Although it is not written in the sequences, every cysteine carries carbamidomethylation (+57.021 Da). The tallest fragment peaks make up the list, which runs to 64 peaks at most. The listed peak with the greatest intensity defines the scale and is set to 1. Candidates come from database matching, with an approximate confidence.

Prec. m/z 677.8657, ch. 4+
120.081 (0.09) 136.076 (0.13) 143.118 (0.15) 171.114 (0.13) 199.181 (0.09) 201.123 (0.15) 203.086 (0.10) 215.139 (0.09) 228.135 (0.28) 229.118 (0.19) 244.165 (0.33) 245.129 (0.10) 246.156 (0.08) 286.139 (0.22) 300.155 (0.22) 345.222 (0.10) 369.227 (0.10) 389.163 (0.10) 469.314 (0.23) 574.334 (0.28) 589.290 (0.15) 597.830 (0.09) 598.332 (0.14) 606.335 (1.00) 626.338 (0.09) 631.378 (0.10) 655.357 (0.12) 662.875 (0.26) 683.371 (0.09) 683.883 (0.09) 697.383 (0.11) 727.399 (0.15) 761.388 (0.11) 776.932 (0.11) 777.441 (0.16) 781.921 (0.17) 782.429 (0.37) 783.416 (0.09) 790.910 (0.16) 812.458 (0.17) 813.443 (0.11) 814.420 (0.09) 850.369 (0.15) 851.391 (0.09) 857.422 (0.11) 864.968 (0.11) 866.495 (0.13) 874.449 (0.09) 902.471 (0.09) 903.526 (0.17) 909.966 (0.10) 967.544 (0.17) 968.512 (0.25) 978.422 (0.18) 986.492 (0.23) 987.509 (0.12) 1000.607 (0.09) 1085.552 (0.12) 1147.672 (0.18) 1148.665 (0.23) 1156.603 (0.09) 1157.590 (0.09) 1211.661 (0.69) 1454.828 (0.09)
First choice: GGLLGDLASSDVAVELPFTLM[Oxidation]HPKPK (confidence 90%)
Elemental formula: C122H198N30O37S
Precursor error: +3.0 ppm
Bond coverage: 12 of 25
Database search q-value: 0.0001
Source protein: Beta-arrestin-1 (Arrb1, P29066)
Position in protein: 332-357
Species: Rattus norvegicus
Residues whose order the peaks leave open: G1-L3, L4-A8, S9-D11, P17-F18, L20-H22, P23-K24, P25-K26
Matched peaks: 120.081 immonium F | 228.135 b3 | 244.165 y2 | 286.139 int. LGD | 300.155 int. DLA | 469.314 y4 | 574.334 y10-CH4SO(2+) | 597.830 y10-NH3(2+) | 606.335 y10(2+) | 662.875 y11(2+) | 697.383 b8 | 727.399 y12(2+) | 776.932 y13(2+) | 812.458 y14(2+) | 866.495 y7 | 967.544 y8 | 986.492 b11 | 1085.552 b12 | 1147.672 y10-CH4SO | 1156.603 b13 | 1211.661 y10

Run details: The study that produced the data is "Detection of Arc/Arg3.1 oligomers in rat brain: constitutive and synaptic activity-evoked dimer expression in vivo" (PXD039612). The material is from Rattus norvegicus. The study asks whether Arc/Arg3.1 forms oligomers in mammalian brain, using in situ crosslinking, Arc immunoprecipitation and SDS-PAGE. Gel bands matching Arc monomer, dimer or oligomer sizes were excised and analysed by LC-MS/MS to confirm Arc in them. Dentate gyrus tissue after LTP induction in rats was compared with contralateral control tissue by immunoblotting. Protein digestion was performed with trypsin. Recorded with HCD fragmentation (instrument: Orbitrap Exploris 480).